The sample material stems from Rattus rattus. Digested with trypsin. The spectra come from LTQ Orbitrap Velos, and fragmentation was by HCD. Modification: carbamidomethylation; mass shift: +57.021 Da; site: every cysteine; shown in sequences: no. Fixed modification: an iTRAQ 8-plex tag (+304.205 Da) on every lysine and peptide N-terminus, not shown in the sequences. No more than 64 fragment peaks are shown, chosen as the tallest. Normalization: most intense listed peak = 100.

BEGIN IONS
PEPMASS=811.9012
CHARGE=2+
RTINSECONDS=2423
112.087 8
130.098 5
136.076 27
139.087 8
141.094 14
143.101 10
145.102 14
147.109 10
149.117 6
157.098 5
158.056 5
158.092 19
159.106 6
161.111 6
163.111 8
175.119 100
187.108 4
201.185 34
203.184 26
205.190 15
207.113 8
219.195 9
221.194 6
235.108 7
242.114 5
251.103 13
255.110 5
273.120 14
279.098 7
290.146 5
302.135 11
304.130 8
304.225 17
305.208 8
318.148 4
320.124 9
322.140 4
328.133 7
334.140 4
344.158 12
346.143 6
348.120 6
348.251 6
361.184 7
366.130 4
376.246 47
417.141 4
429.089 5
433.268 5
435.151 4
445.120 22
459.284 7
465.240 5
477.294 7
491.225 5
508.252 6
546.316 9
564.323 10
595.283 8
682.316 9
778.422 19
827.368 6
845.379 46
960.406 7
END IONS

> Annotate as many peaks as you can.
mz,ion
112.087,imm R-NH3
136.076,imm Y
158.092,y1-NH3
175.119,y1
187.108,int SV
207.113,int SF-CO
235.108,int SF
251.103,int YS
273.120,y2-NH3
279.098,int DY
290.146,y2
302.135,int SVD
304.130,int SSF-H2O
305.208,tag ion
322.140,int SSF
334.140,int FAD
344.158,y3-NH3
348.120,int DYS-H2O
348.251,a1
361.184,y3
366.130,int DYS
376.246,b1
459.284,b2-H2O
477.294,b2
491.225,y4-NH3
508.252,y4
546.316,b3-H2O
595.283,y5
682.316,y6
778.422,b5
827.368,y7-H2O
845.379,y7
960.406,y8

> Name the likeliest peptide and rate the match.
1) ATSVDYSSFADR: very strong

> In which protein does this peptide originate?
C2 calcium-dependent domain containing 5 (C2cd5, A0ABK0LND7, Rattus norvegicus), residues 924 to 935.